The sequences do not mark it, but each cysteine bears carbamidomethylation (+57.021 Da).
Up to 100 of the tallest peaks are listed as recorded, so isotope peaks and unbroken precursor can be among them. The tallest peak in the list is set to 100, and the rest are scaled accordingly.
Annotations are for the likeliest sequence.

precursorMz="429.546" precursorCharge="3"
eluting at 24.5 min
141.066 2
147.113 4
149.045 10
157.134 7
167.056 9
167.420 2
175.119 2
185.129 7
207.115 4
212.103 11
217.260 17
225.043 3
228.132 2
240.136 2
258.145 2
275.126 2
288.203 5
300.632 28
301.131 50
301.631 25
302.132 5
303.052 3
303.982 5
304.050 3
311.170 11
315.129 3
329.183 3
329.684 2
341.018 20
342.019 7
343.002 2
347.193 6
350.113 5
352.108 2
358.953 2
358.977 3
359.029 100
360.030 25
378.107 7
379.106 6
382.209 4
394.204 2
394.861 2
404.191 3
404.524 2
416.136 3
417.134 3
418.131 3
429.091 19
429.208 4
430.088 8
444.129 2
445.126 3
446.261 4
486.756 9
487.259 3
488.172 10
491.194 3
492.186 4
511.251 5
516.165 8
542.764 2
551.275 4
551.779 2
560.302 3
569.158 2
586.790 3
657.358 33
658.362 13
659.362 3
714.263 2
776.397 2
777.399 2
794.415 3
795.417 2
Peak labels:
175.12 y1
288.20 y2
486.76 y7++
551.28 y8++
586.79 y9++
315.13 b3
347.19 y5-NH3++
542.76 y8-NH3++
487.26 y7++ isotope
551.78 y8++ isotope
ID: NAEFDRHELR (confidence 0.90)
Formula: C54H83N19O18 | Explained intensity: 7% | Cleavages seen: 5 of 9 | Species: Danio rerio | Residues the ladder does not order: F4-E8

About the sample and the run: The sample was taken from Danio rerio. Recorded for this sample: material: photoreceptor outer segments (retina); genotype: wild type sibling; time: adult, 5 months; extract: sucrose gradient enriched outer segments. Protease used: trypsin. Mass spectrometer Q Exactive HF, fragmentation HCD.